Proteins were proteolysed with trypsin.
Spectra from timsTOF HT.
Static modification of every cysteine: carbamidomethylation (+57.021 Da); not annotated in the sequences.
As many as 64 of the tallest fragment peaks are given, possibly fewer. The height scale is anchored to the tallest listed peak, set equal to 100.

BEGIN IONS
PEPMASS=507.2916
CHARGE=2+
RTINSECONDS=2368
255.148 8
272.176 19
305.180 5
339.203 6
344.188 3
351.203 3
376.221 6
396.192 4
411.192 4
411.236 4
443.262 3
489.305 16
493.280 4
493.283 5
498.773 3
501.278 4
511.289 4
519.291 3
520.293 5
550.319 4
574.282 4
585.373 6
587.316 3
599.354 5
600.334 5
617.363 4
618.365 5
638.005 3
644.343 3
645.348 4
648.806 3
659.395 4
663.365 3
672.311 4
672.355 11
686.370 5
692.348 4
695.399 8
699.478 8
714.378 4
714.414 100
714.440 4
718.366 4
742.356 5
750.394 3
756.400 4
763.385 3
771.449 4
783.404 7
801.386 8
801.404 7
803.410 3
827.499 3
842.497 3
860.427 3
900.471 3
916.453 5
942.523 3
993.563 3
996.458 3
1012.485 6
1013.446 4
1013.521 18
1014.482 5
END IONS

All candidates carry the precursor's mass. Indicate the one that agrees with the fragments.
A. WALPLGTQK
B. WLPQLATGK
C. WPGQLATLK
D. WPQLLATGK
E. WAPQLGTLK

Answer: B (WLPQLATGK).

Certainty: 0.99
Fragment annotation: 272.18 [a2]; 305.18 [y3]; 339.20 [int(LPQ)]; 376.22 [y4]; 489.31 [y5]; 498.77 [p-NH3++]; 511.29 [int(PQLAT)]; 599.35 [y6-H2O]; 600.33 [y6-NH3]; 617.36 [y6]; 714.41 [y7]; 827.50 [y8]